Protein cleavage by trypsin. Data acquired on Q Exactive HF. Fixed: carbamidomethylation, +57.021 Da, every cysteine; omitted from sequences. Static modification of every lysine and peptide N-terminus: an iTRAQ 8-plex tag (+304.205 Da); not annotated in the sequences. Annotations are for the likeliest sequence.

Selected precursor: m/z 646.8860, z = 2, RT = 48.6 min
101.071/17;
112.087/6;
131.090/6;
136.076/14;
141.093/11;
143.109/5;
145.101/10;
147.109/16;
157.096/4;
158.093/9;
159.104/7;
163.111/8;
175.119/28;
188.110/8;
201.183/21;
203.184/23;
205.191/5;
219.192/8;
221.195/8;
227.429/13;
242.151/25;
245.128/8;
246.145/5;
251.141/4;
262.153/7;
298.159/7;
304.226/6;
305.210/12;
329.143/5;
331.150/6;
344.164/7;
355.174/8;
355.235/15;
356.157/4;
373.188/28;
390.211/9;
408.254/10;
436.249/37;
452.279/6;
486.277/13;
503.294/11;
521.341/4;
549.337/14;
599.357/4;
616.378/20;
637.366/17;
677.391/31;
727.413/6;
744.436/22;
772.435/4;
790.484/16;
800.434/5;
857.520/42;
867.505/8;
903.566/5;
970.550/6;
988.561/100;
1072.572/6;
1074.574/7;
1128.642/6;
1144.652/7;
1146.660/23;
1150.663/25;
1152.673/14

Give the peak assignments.
101.07 imm Q, 112.09 imm R-NH3, 158.09 y1-NH3, 175.12 y1, 245.13 y2-NH3, 262.15 y2, 305.21 tag ion, 355.24 internal-LQL, 373.19 y3-NH3, 390.21 y3, 408.25 a1, 436.25 b1, 503.29 y4, 521.34 a2, 549.34 b2, 599.36 y5-NH3, 616.38 y5, 677.39 b3, 727.41 y6-NH3, 744.44 y6, 790.48 b4, 857.52 y7, 903.57 b5

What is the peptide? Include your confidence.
{"MLQLIQSR": "99%"}

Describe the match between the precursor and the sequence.
A theoretical m/z of 646.8867 puts the error at -1.1 ppm.